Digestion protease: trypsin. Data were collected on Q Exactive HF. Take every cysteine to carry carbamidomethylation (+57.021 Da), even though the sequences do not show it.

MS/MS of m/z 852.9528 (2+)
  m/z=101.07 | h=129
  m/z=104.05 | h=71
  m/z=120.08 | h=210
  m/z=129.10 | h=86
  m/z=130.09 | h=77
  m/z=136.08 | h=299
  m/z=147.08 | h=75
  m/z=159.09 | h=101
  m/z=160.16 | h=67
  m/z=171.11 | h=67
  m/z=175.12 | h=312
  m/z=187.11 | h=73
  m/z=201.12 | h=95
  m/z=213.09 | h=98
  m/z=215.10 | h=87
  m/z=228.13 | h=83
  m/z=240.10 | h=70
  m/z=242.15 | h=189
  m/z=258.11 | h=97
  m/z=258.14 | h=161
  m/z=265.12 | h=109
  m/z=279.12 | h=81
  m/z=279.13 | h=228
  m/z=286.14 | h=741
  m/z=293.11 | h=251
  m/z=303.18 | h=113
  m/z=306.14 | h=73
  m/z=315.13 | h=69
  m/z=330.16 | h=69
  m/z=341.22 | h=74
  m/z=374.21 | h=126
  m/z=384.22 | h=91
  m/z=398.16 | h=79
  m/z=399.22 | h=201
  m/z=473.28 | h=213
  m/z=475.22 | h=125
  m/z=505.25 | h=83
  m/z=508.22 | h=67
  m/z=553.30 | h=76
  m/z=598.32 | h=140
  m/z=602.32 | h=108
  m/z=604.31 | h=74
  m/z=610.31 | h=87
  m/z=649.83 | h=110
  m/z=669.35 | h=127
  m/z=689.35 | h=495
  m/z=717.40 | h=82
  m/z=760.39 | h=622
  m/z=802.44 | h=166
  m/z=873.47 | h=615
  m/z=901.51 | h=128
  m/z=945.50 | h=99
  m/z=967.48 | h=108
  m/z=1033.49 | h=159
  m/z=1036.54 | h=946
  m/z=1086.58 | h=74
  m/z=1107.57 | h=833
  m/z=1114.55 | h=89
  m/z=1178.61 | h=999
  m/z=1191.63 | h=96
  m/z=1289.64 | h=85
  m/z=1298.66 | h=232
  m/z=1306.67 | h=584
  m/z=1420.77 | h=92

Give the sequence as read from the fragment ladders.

Precursor (2+) at m/z 852.9528: neutral mass 1703.891 Da.

y series, C-terminal residue first, counted from water plus a proton (19.018):
y1 175.12: +156.10 = R
y2 303.18: +128.06 = Q
y3 374.21: +71.03 = A
y4 473.28: +99.07 = V
y5 602.32: +129.04 = E
y6 689.35: +87.03 = S
y7 760.39: +71.04 = A
y8 873.47: +113.08 = L/I
y9 1036.54: +163.07 = Y
y10 1107.57: +71.03 = A
y11 1178.61: +71.04 = A
y12 1306.67: +128.06 = Q
Remainder from the last y ion to MH+: 398.23 = a stretch that the mass alone does not identify

b ions read from the N-terminal end; the starting point is a proton (1.007):
b? 286.14: +285.13 = maybe E + R, or V + W; order not shown
b? 399.22: +113.08 = L/I
b? 598.32: +199.10 = maybe A + Q; order not shown
b? 669.35: +71.03 = A
b? 945.50: +276.15 = maybe L/I + Y; order not shown

That gives [285.13 Da]LQAAYLASEVAQR; these steps do not settle the rest. L = Leu or Ile.

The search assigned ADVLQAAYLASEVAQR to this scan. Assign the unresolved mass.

ADV accounts for the 285.13 gap (calc. 285.132).
Peptide mass: 1703.884 Da (calculated).

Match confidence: 99%
Interpreted peaks:
175.12: y1 +R
303.18: y2 +Q
374.21: y3 +A
473.28: y4 +V
602.32: y5 +E
689.35: y6 +S
760.39: y7 +A
873.47: y8 +L
1036.54: y9 +Y
1107.57: y10 +A
1178.61: y11 +A
1306.67: y12 +Q
286.14: b3 +ADV
399.22: b4 +L
598.32: b6 +QA
669.35: b7 +A
945.50: b9 +YL
1289.64: y12-NH3
258.14: a3
171.11: internal VA
187.11: internal DV-CO
215.10: internal DV
242.15: internal LQ
306.14: internal AAY
341.22: internal VLQ
384.22: internal LQAA
101.07: imm. Q
136.08: imm. Y